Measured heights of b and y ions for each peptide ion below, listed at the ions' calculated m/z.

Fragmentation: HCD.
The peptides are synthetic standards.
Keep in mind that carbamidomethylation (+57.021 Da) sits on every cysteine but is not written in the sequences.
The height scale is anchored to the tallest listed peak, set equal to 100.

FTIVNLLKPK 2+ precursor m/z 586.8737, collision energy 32
147.1128 9 y1
244.1656 92 y2
249.1234 77 b2
356.7394 3 y6++
362.2074 15 b3
372.2605 44 y3
406.2737 10 y7++
461.2758 7 b4
462.8157 32 y8++
485.3446 25 y4
513.3395 26 y9++
575.3188 5 b5
598.4286 20 y5
688.4028 9 b6
712.4716 95 y6
801.4869 3 b7
811.5400 100 y7
924.6241 60 y8
1025.6718 13 y9

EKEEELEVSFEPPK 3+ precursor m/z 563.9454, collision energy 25
147.1128 4 y1
244.1656 4 y2
258.1448 1 b2
309.1683 5 y5++
341.2183 53 y3
352.6843 13 y6++
379.6820 3 b6++
387.1874 1 b3
402.2185 19 y7++
444.2033 12 b7++
466.7398 3 y8++
470.2609 14 y4
493.7375 5 b8++
516.2300 3 b4
537.2535 5 b9++
617.3293 33 y5
645.2726 12 b5
675.3090 1 b11++
704.3614 100 y6
758.3567 13 b6
803.4298 50 y7
887.3993 45 b7
932.4724 14 y8
986.4677 10 b8
1073.4998 3 b9

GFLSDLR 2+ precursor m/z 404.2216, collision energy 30
175.1190 8 y1
205.0972 28 b2
288.2030 100 y2
302.1767 3 y5++
318.1812 2 b3
403.2299 11 y3
490.2620 64 y4
603.3461 93 y5

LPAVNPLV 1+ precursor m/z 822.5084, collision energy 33
211.1441 63 b2
231.1703 14 y2
282.1812 62 b3
328.2231 86 y3
381.2496 36 b4
442.2660 43 y4
495.2926 100 b5
592.3453 15 b6
705.4294 10 b7
709.4243 18 y7

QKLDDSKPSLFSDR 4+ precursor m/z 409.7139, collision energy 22
175.1190 9 y1
189.0926 5 y3++
262.6268 23 y4++
290.1459 9 y2
370.2449 1 b3
371.5364 1 b10+++
377.1779 100 y3
411.2112 7 y7++
475.2587 1 y8++
500.2589 6 b9++
503.2632 3 y13+++
518.7747 4 y9++
524.2463 46 y4
556.8010 31 b10++
576.2882 5 y10++
600.2988 2 b5
630.3351 1 b11++
633.8017 4 y11++
637.3304 1 y5
687.3308 2 b6
690.3437 4 y12++
724.3624 1 y6
821.4152 5 y7

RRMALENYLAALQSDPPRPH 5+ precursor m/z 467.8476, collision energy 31
137.0817 3 y3+++
156.0768 29 y1
253.1295 10 y2
302.1717 39 y5++
314.6892 2 b5++
349.5174 1 y9+++
379.2105 15 b6++
383.2062 2 b9+++
403.2012 2 y7++
409.2306 3 y3
436.2320 100 b7++
506.2834 19 y4
517.7637 97 b8++
523.7725 3 y9++
559.2911 2 y10++
574.3057 31 b9++
578.2982 4 b15+++
594.8096 3 y11++
603.3362 96 y5
609.8242 36 b10++
645.3428 22 b11++
701.8848 2 b12++
718.3631 5 y6
805.3951 13 y7
854.4261 2 y15++
871.4567 4 b7
933.4537 4 y8

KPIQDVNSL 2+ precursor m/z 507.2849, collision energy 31
132.1019 69 y1
219.1339 86 y2
226.1550 20 b2
291.6659 6 b5++
333.1768 5 y3
339.2391 33 b3
341.2001 5 b6++
398.2216 5 b7++
441.7376 13 b8++
467.2976 13 b4
582.3246 62 b5
681.3930 93 b6
795.4359 100 b7
882.4680 43 b8

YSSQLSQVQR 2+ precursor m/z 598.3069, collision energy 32
175.1190 17 y1
251.1026 26 b2
303.1775 16 y2
338.1347 1 b3
402.2459 15 y3
429.7432 3 y7++
466.1932 8 b4
473.2592 2 y8++
530.3045 17 y4
579.2773 4 b5
617.3365 100 y5
730.4206 70 y6
858.4792 18 y7
945.5112 47 y8
1032.5432 26 y9

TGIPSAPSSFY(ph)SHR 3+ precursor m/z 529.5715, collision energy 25
159.0764 4 b2
175.1190 2 y1
272.1605 5 b3
395.1576 1 y5++
530.7160 14 y8++
566.2346 8 y9++
609.7506 4 y10++
642.2396 2 y4
658.2770 100 y11++
714.8190 2 y12++
789.3080 1 y5
1060.4248 10 y8

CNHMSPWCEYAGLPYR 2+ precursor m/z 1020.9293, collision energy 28
175.1190 7 y1
275.0808 5 b2
412.1398 76 b3
435.2350 59 y3
543.1802 51 b4
605.3406 9 y5
630.2123 88 b5
676.3777 8 y6
839.4410 15 y7
883.8925 64 y14++
913.3444 5 b7
968.4836 7 y8
1128.5143 16 y9
1411.6464 100 y11
1498.6783 60 y12
1606.6235 8 b13
1629.7189 21 y13

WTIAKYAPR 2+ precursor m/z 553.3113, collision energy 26
175.1190 6 y1
272.1717 12 y2
288.1343 44 b2
317.6872 6 y5++
343.2088 23 y3
353.2057 8 y6++
401.2183 10 b3
409.7478 69 y7++
460.2716 63 y8++
472.2554 13 b4
506.2722 76 y4
600.3504 5 b5
634.3671 54 y5
705.4042 100 y6
763.4138 6 b6
818.4883 81 y7
834.4509 5 b7
919.5359 26 y8

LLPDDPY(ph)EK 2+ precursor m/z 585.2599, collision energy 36
147.1128 5 y1
227.1754 7 b2
276.1554 2 y2
472.1759 33 y7++
519.1851 7 y3
616.2378 100 y4
731.2648 19 y5
846.2917 22 y6
943.3445 20 y7

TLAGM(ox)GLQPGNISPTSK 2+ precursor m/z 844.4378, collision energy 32
147.1128 2 y1
215.1390 14 b2
234.1448 6 y2
286.1761 2 b3
335.1925 3 y3
343.1976 3 b4
432.2453 36 y4
490.2330 2 b5
519.2773 28 y5
547.2545 3 b6
632.3614 8 y6
660.3385 3 b7
746.4043 3 y7
788.3971 4 b8
803.4258 7 y8
900.4785 100 y9
1028.5371 9 y10
1056.5143 1 b11
1141.6212 4 y11
1169.5983 1 b12
1198.6426 13 y12
1345.6780 2 y13
1402.6995 4 y14
1473.7366 3 y15

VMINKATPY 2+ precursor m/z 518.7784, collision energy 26
182.0812 22 y1
231.1162 46 b2
279.1339 82 y2
344.2002 4 b3
380.1816 6 y3
403.7240 7 y7++
428.2415 2 b8++
458.2432 2 b4
469.2442 7 y8++
579.3137 5 y5
586.3381 2 b5
657.3752 5 b6
693.3566 32 y6
758.4229 51 b7
806.4407 100 y7
937.4811 21 y8